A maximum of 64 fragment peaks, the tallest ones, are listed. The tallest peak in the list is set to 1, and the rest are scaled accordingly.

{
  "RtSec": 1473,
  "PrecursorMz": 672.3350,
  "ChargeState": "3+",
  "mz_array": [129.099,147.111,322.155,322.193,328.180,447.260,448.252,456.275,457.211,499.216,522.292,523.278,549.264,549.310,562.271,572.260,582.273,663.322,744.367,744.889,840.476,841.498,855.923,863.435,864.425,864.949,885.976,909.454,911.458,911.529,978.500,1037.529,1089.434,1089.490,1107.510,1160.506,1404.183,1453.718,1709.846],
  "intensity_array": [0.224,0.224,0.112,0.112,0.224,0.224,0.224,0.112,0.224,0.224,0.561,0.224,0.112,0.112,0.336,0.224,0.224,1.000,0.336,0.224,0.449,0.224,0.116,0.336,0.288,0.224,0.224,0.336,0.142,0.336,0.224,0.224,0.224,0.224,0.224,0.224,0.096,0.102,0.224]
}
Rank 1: ASEPPVLDVEDTVTDSAAAK
Match confidence: 0.90
Precursor error: +4.4 ppm | Backbone bonds with an ion: 8 of 19 | Measured neutral mass: 2013.983 Da | Order taken from the database: A1-E3, P4-V9, T12-V13, S16-A19
What each peak is: 147.111 (y1), 447.260 (y5), 522.292 (int(PPVLD)), 562.271 (y6), 663.322 (y7), 855.923 (y17-NH3 2+), 863.435 (y9), 864.425 (y17 2+), 1037.529 (b10), 1089.490 (y11-H2O), 1107.510 (y11), 1453.718 (b14), 1709.846 (y17-H2O)

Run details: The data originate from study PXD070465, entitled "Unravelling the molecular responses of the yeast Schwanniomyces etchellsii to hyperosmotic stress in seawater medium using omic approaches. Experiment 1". The sample: organism: Schwanniomyces etchellsii; strain: CECT 11406; material: yeast cells. Enzymatic digestion was performed using trypsin. The peptides were measured on TripleTOF 6600+.